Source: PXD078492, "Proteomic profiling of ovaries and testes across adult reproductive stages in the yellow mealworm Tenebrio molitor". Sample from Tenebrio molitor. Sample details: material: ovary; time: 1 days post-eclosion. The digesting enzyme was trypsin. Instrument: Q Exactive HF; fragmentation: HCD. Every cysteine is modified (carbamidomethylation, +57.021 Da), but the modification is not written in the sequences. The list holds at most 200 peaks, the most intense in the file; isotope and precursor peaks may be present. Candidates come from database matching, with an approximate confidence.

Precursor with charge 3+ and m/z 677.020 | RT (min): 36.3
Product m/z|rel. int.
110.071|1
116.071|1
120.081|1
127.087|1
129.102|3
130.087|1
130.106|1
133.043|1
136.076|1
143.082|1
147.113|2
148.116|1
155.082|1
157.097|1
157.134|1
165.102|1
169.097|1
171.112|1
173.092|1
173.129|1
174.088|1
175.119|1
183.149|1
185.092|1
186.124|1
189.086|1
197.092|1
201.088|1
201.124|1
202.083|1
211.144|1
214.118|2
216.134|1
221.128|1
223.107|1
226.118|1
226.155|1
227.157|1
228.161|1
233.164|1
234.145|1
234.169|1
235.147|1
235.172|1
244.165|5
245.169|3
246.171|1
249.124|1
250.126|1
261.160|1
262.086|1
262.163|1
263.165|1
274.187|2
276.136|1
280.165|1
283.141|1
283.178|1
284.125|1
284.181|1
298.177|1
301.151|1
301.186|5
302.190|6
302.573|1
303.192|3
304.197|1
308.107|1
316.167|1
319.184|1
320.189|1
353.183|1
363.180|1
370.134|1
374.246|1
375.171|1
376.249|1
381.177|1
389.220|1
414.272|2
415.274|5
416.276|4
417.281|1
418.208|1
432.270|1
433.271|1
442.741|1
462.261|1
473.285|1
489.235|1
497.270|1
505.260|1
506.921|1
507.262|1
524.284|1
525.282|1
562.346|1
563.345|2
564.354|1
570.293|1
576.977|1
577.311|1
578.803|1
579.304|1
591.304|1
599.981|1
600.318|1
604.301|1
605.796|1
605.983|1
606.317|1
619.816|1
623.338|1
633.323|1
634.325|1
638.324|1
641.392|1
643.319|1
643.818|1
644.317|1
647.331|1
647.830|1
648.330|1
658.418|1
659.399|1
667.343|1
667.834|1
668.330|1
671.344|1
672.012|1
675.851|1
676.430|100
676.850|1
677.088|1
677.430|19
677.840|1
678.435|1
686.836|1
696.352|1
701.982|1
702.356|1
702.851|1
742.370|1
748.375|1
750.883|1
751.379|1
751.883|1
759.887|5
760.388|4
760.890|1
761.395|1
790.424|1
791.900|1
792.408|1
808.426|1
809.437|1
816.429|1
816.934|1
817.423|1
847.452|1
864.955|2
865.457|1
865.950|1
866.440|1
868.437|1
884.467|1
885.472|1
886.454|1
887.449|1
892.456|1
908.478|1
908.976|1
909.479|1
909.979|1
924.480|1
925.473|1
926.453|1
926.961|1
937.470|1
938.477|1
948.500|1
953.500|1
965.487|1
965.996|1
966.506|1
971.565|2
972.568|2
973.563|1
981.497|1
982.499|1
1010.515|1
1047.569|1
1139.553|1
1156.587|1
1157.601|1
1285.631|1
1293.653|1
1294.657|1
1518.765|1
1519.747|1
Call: VNSPLPQHGGRPPTEVESK
Estimated confidence: confident, 99%
Modified residues: none
Chemical formula: C87H141N27O29
Theoretical neutral mass: 2028.0389 Da
Share of listed intensity explained: 16%
Bond coverage: 12 of 18
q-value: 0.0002
Protein match: Acetyl-CoA hydrolase (GEV33_013200, A0A8J6H0N2)
Taxon: Tenebrio molitor
Neutral mass: 2028.038 Da
Stretches of unproven order: P6-Q7, G9-R11, P12-T14, V16-E17
Marked peaks: immonium H at 110.071 | y1-H2O+ at 129.102 | y1-NH3+ at 130.087 | y1-H2O+ isotope at 130.106 | y1+ at 147.113 | y1+ isotope at 148.116 | y3-H2O++ at 173.092 | a2+ at 186.124 | b2-NH3+ at 197.092 | b2+ at 214.118 | y2-H2O+ at 216.134 | y2+ at 234.145 | y2+ isotope at 235.147 | internal SPL-H2O at 280.165 | b3-H2O+ at 283.141 | b3-NH3+ at 284.125 | internal SPL at 298.177 | b3+ at 301.151 | internal PQH at 363.180 | b4-NH3+ at 381.177 | y4+ at 462.261 | y11-NH3++ at 570.293 | y16+++ at 576.977 | y16+++ isotope at 577.311 | y11++ at 578.803 | y11++ isotope at 579.304 | y5+ at 591.304 | y17+++ at 605.983 | y17+++ isotope at 606.317 | internal PQHGGR at 633.323 | internal PQHGGR isotope at 634.325 | y12-H2O++ at 638.324 | y12++ at 647.331 | y12++ isotope at 647.830 | y12++ 2nd isotope at 648.330 | precursor-NH3+++ at 671.344 | y13-H2O++ at 702.356 | y13-NH3++ at 702.851 | y14-H2O++ at 750.883 | y14-NH3++ at 751.379 | y14-NH3++ isotope at 751.883 | y14++ at 759.887 | y14++ isotope at 760.388 | y14++ 2nd isotope at 760.890 | y14++ 3rd isotope at 761.395 | y15++ at 816.429 | y15++ isotope at 816.934 | y16++ at 864.955 | y16++ isotope at 865.457 | y8-H2O+ at 868.437 | y8+ at 886.454 | y17++ at 908.478 | y17++ isotope at 908.976 | y17++ 2nd isotope at 909.479 | y17++ 3rd isotope at 909.979 | y18++ at 965.487 | y18++ isotope at 965.996 | y18++ 2nd isotope at 966.506 | y11+ at 1156.587 | y11+ isotope at 1157.601 | y12+ at 1293.653 | y12+ isotope at 1294.657 | y14+ at 1518.765